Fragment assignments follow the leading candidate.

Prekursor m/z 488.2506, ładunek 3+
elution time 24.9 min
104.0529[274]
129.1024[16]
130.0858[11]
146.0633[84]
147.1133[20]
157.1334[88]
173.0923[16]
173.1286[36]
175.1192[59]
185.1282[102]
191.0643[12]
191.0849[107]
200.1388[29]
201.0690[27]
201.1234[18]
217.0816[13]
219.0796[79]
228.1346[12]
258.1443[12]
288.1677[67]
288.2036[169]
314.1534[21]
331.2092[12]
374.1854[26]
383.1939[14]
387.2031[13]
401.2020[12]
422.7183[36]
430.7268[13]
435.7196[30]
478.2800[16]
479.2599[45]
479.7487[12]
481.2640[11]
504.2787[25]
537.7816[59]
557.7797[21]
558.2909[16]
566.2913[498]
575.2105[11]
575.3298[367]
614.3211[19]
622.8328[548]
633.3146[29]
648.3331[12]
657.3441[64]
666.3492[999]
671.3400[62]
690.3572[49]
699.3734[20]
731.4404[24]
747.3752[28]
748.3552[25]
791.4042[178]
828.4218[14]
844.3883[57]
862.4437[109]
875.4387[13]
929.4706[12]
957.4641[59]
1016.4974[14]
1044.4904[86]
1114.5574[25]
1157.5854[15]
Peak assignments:
175.1192,y1+ +R
288.2036,y2+ +I
504.2787,y4+ +SE
633.3146,y5+ +E
748.3552,y6+ +D
537.7816,y9++ +GLR
566.2913,y10++ +G
622.8328,y11++ +L
666.3492,y12++ +S
219.0796,b2+ +MS
1114.5574,y10-NH3+
557.7797,y10-NH3++
614.3211,y11-NH3++
657.3441,y12-H2O++
201.0690,b2-H2O+
314.1534,b3-H2O+
191.0849,a2+
173.1286,internal SL-CO
201.1234,internal SL
217.0816,internal ES
228.1346,internal LGG
258.1443,internal SLG
104.0529,imm M
Putative IDs:
1. MSLGGLRDESEIR | secure, 99%
Modified residues: none
Chemical formula: C59H103N19O22S
Theoretical neutral mass: 1461.7246 Da
Precursor mass error: +3.7 ppm
Matched intensity: 63%
Backbone bonds with an ion: 9 of 12
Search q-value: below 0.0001
Source protein: Lon protease (lon, F0RGJ1)
Protein positions: 412-424
Organism: Cellulophaga lytica
Order not fixed by the main ion series: G5-R7, S10-E11
Likely also present: IATDPFVGR, charge 2, m/z 488.27; its peaks: b2+ 185.1282, y3+ 331.2092, b4+ 401.2020, y4+ 478.2800, y5+ 575.3298, y6+ 690.3572, y7+ 791.4042, y8+ 862.4437

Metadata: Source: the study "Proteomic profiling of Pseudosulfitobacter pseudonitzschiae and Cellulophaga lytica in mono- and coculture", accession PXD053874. Species in the dataset: Cellulophaga lytica and Pseudosulfitobacter pseudonitzschiae. Sample conditions: material: cells from agar colonies; medium: RMAR agar (1.2% agar). Digestion protease: trypsin. The measurements used Orbitrap Exploris 480 as the mass spectrometer and HCD for fragmentation.